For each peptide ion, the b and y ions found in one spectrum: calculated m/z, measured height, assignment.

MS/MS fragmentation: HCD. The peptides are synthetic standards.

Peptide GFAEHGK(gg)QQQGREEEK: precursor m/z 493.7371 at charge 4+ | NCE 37
[
* 523.250 -> 100 "b13+++"
* 715.853 -> 82 "y11++"
* 589.951 -> 68 "y14+++"
* 747.363 -> 58 "y6"
* 784.372 -> 44 "b13++"
* 147.113 -> 40 "y1"
* 205.097 -> 36 "b2"
* 276.155 -> 29 "y2"
* 687.342 -> 28 "y10++"
* 566.273 -> 27 "y9++"
* 875.422 -> 26 "y7"
* 1003.480 -> 14 "y8"
* 1131.539 -> 11 "y9"
* 374.185 -> 7 "y6++"
* 549.260 -> 7 "b9++"
* 405.198 -> 6 "y3"
* 438.215 -> 6 "y7++"
* 502.244 -> 5 "y8++"
* 690.342 -> 5 "y5"
* 534.241 -> 4 "y4"
* 542.236 -> 4 "b5"
* 719.850 -> 3 "b12++"
* 345.674 -> 2 "y5++"
* 480.236 -> 2 "b12+++"
* 641.800 -> 2 "b11++"
* 848.893 -> 2 "b14++"
]

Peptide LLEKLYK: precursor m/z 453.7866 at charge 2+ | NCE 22
[
* 680.398 -> 100 "y5"
* 793.482 -> 36 "y6"
* 227.175 -> 31 "b2"
* 397.245 -> 23 "y6++"
* 551.355 -> 12 "y4"
* 760.460 -> 12 "b6"
* 147.113 -> 11 "y1"
* 310.176 -> 6 "y2"
* 423.260 -> 6 "y3"
* 597.397 -> 5 "b5"
* 356.218 -> 4 "b3"
* 340.703 -> 3 "y5++"
* 484.313 -> 3 "b4"
]

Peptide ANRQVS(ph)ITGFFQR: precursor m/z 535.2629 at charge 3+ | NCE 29
[
* 654.336 -> 100 "y5"
* 755.383 -> 63 "y6"
* 450.246 -> 41 "y3"
* 597.314 -> 33 "y4"
* 378.195 -> 12 "y6++"
* 569.315 -> 11 "b5"
* 303.178 -> 10 "y2"
* 470.247 -> 10 "b4"
* 175.119 -> 7 "y1"
* 299.161 -> 6 "y4++"
* 342.188 -> 5 "b3"
* 186.087 -> 2 "b2"
* 225.627 -> 2 "y3++"
]

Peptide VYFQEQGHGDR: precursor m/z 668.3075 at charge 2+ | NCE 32
[
* 1073.476 -> 100 "y9"
* 798.349 -> 85 "y7"
* 263.139 -> 71 "b2"
* 926.407 -> 64 "y8"
* 537.242 -> 61 "y9++"
* 541.248 -> 51 "y5"
* 669.306 -> 47 "y6"
* 618.773 -> 33 "y10++"
* 347.167 -> 28 "y3"
* 175.119 -> 23 "y1"
* 484.226 -> 17 "y4"
* 463.707 -> 14 "y8++"
* 1236.539 -> 11 "y10"
* 410.207 -> 8 "b3"
* 290.146 -> 6 "y2"
* 667.309 -> 4 "b5"
* 538.266 -> 3 "b4"
* 989.448 -> 3 "b8"
* 399.678 -> 2 "y7++"
* 1161.496 -> 2 "b10"
]

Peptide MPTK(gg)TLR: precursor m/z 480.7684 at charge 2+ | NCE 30
[
* 415.248 -> 100 "y6++"
* 829.489 -> 59 "y6"
* 732.436 -> 35 "y5"
* 631.389 -> 12 "y4"
* 389.251 -> 9 "y3"
* 175.119 -> 7 "y1"
* 366.722 -> 7 "y5++"
* 229.101 -> 3 "b2"
* 288.203 -> 2 "y2"
* 330.148 -> 2 "b3"
]

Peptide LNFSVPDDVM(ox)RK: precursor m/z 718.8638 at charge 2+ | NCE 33
[
* 876.424 -> 100 "y7"
* 228.134 -> 63 "b2"
* 438.716 -> 17 "y7++"
* 375.203 -> 14 "b3"
* 1062.525 -> 13 "y9"
* 664.345 -> 12 "y5"
* 462.235 -> 9 "b4"
* 975.493 -> 9 "y8"
* 549.318 -> 8 "y4"
* 605.300 -> 7 "y10++"
* 1209.593 -> 7 "y10"
* 450.249 -> 5 "y3"
* 779.372 -> 5 "y6"
* 147.113 -> 4 "y1"
* 488.250 -> 3 "y8++"
* 561.303 -> 3 "b5"
* 662.322 -> 3 "y11++"
* 303.214 -> 2 "y2"
* 531.766 -> 2 "y9++"
* 987.478 -> 1 "b9"
]

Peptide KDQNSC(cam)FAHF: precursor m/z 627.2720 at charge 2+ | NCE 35
[
* 303.145 -> 100 "y2"
* 951.399 -> 25 "b8"
* 374.182 -> 21 "y3"
* 244.129 -> 14 "b2"
* 1125.442 -> 13 "y9"
* 166.086 -> 10 "y1"
* 768.313 -> 10 "y6"
* 521.251 -> 9 "y4"
* 544.733 -> 9 "b9++"
* 733.293 -> 8 "b6"
* 880.362 -> 8 "b7"
* 882.356 -> 8 "y7"
* 372.188 -> 7 "b3"
* 681.281 -> 7 "y5"
* 486.231 -> 4 "b4"
* 573.263 -> 4 "b5"
* 1010.415 -> 4 "y8"
* 287.135 -> 2 "b5++"
* 367.150 -> 1 "b6++"
]

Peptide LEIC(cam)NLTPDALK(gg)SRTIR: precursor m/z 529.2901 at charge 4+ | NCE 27
[
* 635.865 -> 100 "y10++"
* 424.246 -> 23 "y10+++"
* 529.825 -> 12 "y8++"
* 630.292 -> 10 "b5"
* 686.389 -> 9 "y11++"
* 743.376 -> 7 "b6"
* 243.134 -> 5 "b2"
* 587.339 -> 5 "y9++"
* 799.952 -> 3 "y13++"
* 457.928 -> 1 "y11+++"
* 494.307 -> 1 "y7++"
* 516.249 -> 1 "b4"
* 844.423 -> 1 "b7"
]

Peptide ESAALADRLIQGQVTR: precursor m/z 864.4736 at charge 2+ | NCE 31
[
* 535.825 -> 100 "y9++"
* 799.952 -> 38 "y15++"
* 175.119 -> 18 "y1"
* 1168.632 -> 16 "b11"
* 914.542 -> 14 "y8"
* 688.374 -> 11 "y6"
* 560.315 -> 10 "y5"
* 1040.573 -> 10 "b10"
* 359.156 -> 8 "b4"
* 801.458 -> 8 "y7"
* 814.405 -> 8 "b8"
* 288.119 -> 7 "b3"
* 1553.828 -> 5 "b15"
* 276.167 -> 4 "y2"
* 472.240 -> 4 "b5"
* 543.277 -> 4 "b6"
* 1452.781 -> 4 "b14"
* 584.820 -> 3 "b11++"
* 756.436 -> 3 "y14++"
* 1225.654 -> 3 "b12"
* 375.235 -> 1 "y3"
* 503.294 -> 1 "y4"
* 628.857 -> 1 "y11++"
* 720.918 -> 1 "y13++"
* 927.489 -> 1 "b9"
* 1070.643 -> 1 "y9"
]

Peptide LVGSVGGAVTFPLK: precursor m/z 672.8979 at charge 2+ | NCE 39
[
* 357.250 -> 100 "y3"
* 213.160 -> 47 "b2"
* 889.514 -> 33 "y9"
* 504.318 -> 27 "y4"
* 147.113 -> 18 "y1"
* 605.366 -> 18 "y5"
* 1132.636 -> 18 "y12"
* 270.181 -> 16 "b3"
* 260.197 -> 10 "y2"
* 832.493 -> 8 "y8"
* 704.434 -> 7 "y6"
* 988.583 -> 7 "y10"
* 775.471 -> 3 "y7"
* 1075.615 -> 3 "y11"
* 1231.704 -> 1 "y13"
]

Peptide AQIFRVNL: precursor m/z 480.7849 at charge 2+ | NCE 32
[
* 761.467 -> 100 "y6"
* 648.383 -> 60 "y5"
* 200.103 -> 50 "b2"
* 501.314 -> 7 "y4"
* 616.357 -> 5 "b5"
* 313.187 -> 3 "b3"
* 132.102 -> 2 "y1"
* 715.425 -> 2 "b6"
* 829.468 -> 2 "b7"
* 889.525 -> 2 "y7"
* 246.145 -> 1 "y2"
]